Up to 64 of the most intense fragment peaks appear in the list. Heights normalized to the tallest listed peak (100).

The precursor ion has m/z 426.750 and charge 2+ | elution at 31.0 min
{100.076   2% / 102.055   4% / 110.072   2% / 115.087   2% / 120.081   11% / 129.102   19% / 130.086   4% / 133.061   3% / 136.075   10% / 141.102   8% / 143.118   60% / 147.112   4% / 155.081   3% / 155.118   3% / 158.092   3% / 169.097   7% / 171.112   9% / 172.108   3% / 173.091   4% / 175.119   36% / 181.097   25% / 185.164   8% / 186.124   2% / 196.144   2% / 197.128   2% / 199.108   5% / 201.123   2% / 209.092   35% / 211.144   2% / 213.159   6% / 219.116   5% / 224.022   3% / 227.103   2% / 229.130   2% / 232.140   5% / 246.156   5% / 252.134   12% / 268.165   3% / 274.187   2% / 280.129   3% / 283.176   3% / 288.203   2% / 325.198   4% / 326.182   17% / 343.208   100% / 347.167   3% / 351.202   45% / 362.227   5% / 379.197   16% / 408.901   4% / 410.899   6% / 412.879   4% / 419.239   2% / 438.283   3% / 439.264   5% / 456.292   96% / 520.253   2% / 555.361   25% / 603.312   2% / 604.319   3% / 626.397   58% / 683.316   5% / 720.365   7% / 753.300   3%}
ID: EPAVLPAR (very strong, 99%)
Observed mass: 851.485 Da
Order taken from the database: none
Peak assignments: 175.119 [y1], 246.156 [y2], 343.208 [y3], 456.292 [y4], 555.361 [y5], 626.397 [y6], 362.227 [y7++], 227.103 [b2], 158.092 [y1-NH3], 229.130 [y2-NH3], 325.198 [y3-H2O], 326.182 [y3-NH3], 438.283 [y4-H2O], 439.264 [y4-NH3], 209.092 [b2-H2O], 280.129 [b3-H2O], 379.197 [b4-H2O], 102.055 [a1], 199.108 [a2], 141.102 [int PA-CO], 143.118 [int AV-CO], 169.097 [int PA], 171.112 [int AV], 185.164 [int VL-CO], 211.144 [int LP], 213.159 [int VL], 268.165 [int PAV]

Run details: Experimental condition: organism: Arabidopsis thaliana; strain: Col-0; material: purified chloroplasts from rosette leaves; time: about 9 weeks after sowing; medium: potting mix, short day (10 h light); extract: PreOmics iST lysis, S-trap tryptic digest. Proteins were cut into peptides with trypsin. The fragmentation method was HCD, and the measurements were made on Q Exactive HF.